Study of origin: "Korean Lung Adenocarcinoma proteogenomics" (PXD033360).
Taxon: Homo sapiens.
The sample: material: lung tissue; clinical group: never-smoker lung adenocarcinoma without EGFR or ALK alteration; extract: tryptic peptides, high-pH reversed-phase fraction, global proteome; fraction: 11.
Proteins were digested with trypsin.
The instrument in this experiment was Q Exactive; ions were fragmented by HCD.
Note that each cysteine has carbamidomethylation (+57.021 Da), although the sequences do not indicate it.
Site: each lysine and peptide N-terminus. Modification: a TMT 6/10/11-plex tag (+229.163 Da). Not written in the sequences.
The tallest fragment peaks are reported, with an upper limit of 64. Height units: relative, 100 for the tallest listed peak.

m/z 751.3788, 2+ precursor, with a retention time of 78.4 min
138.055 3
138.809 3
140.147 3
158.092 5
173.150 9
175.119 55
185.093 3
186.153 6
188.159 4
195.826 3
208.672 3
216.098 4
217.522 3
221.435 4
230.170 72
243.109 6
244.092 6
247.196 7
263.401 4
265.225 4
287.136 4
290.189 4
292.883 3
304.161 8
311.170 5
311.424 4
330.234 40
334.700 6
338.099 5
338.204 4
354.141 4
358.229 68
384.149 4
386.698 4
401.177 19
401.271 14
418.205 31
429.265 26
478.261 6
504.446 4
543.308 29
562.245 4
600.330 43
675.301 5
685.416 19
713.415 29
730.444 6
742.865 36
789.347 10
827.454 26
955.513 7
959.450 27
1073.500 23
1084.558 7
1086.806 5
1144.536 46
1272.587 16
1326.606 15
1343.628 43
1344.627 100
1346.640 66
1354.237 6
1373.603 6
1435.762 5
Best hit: QANGLNQENER (prob. 0.99)
Mods: only the fixed ones | Theoretical neutral mass: 1500.7484 Da | Share of listed intensity explained: 63% | Bond coverage: 10 of 10 | Order not fixed by the main ion series: none
Marked peaks: 158.092 y1-NH3+ | 175.119 y1+ | 216.098 internal EN-CO | 230.170 tag ion | 243.109 internal NQ | 244.092 internal EN | 287.136 y2-NH3+ | 304.161 y2+ | 330.234 a1+ | 358.229 b1+ | 401.177 y3-NH3+ | 401.271 a2+ | 418.205 y3+ | 429.265 b2+ | 543.308 b3+ | 600.330 b4+ | 675.301 y5+ | 685.416 a5+ | 713.415 b5+ | 742.865 p-NH3++ | 789.347 y6+ | 827.454 b6+ | 955.513 b7+ | 959.450 y8+ | 1073.500 y9+ | 1084.558 b8+ | 1144.536 y10+